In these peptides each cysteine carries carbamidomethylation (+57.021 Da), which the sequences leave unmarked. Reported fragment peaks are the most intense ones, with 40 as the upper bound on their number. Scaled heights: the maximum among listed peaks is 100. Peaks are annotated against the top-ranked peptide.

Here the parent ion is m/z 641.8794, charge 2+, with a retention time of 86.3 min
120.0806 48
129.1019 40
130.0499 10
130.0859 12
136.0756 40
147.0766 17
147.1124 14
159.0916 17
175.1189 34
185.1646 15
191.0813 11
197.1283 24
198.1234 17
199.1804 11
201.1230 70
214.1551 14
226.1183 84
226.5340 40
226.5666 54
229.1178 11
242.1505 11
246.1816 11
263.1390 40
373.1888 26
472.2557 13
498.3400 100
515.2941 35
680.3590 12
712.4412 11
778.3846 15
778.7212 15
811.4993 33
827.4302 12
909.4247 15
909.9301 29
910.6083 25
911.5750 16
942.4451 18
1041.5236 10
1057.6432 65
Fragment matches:
175.1189  y1
498.3400  y4
712.4412  y6
811.4993  y7
1057.6432  y9
226.1183  b2
373.1888  b3
472.2557  b4
198.1234  a2
120.0806  Imm-F
Assignment: PQFVVVDPLLR
Certainty: very high, 99%
Not ruled out: nothing close
Mods: none
Monoisotopic mass: 1281.7445 Da
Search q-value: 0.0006
Observed mass: 1281.744 Da
Order not shown by the fragments: P1-Q2, V6-D7, P8-L10

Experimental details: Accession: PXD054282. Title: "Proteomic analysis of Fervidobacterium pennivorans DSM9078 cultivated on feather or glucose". Organism of origin: Fervidobacterium pennivorans DSM 9078. Protease used: trypsin. Instrument = Orbitrap Exploris 480.